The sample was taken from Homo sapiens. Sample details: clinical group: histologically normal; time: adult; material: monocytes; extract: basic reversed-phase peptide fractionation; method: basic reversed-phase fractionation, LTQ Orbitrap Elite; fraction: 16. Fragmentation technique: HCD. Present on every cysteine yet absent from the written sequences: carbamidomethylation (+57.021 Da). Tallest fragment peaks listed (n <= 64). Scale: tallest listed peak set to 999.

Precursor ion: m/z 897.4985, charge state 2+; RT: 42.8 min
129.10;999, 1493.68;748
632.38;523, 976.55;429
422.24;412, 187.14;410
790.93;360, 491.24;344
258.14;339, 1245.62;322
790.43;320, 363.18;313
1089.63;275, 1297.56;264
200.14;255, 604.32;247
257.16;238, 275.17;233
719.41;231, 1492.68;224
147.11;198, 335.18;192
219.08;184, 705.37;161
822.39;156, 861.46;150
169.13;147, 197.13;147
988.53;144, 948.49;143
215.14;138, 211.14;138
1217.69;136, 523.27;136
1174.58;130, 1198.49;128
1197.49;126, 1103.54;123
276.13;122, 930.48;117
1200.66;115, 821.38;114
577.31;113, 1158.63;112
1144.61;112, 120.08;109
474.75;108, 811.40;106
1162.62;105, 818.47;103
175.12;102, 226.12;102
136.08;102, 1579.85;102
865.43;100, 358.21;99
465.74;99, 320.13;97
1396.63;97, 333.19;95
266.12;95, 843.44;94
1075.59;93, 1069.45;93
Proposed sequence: TLPAGHQIGTVSPLFQK (99%)
Elemental formula: C82H132N22O23; Monoisotopic mass: 1792.9836 Da; Mass error: -0.6 ppm; Organism: Homo sapiens; Observed mass: 1792.982 Da; Residues the ladder does not order: T1-L2, P3-H6, G9-V11, P13-L14
Annotation:
129.10;999 "y1-H2O", 1493.68;748 "unknown"
632.38;523 "y5", 976.55;429 "y9"
422.24;412 "y3", 187.14;410 "a2"
790.93;360 "y15^2 isotope", 491.24;344 "PAGHQ internal"
258.14;339 "y2-NH3", 1245.62;322 "unknown"
790.43;320 "y15^2", 363.18;313 "PAGH internal"
1089.63;275 "y10", 1297.56;264 "unknown"
200.14;255 "unknown", 604.32;247 "PAGHQI internal"
257.16;238 "y2-H2O", 275.17;233 "y2"
719.41;231 "y6", 1492.68;224 "unknown"
147.11;198 "y1", 335.18;192 "unknown"
219.08;184 "unknown", 705.37;161 "b7"
822.39;156 "unknown", 861.46;150 "unknown"
169.13;147 "unknown", 197.13;147 "b2-H2O"
988.53;144 "unknown", 948.49;143 "unknown"
215.14;138 "b2", 211.14;138 "unknown"
1217.69;136 "y11", 523.27;136 "unknown"
1174.58;130 "unknown", 1198.49;128 "unknown"
1197.49;126 "unknown", 1103.54;123 "unknown"
276.13;122 "unknown", 930.48;117 "unknown"
1200.66;115 "y11-NH3", 821.38;114 "unknown"
577.31;113 "b6", 1158.63;112 "unknown"
1144.61;112 "b12-H2O", 120.08;109 "imm(F)"
474.75;108 "unknown", 811.40;106 "unknown"
1162.62;105 "b12", 818.47;103 "unknown"
175.12;102 "unknown", 226.12;102 "PAG internal"
136.08;102 "unknown", 1579.85;102 "y15"
865.43;100 "unknown", 358.21;99 "PLF internal"
465.74;99 "unknown", 320.13;97 "unknown"
1396.63;97 "unknown", 333.19;95 "unknown"
266.12;95 "AGH internal", 843.44;94 "unknown"
1075.59;93 "b11", 1069.45;93 "unknown"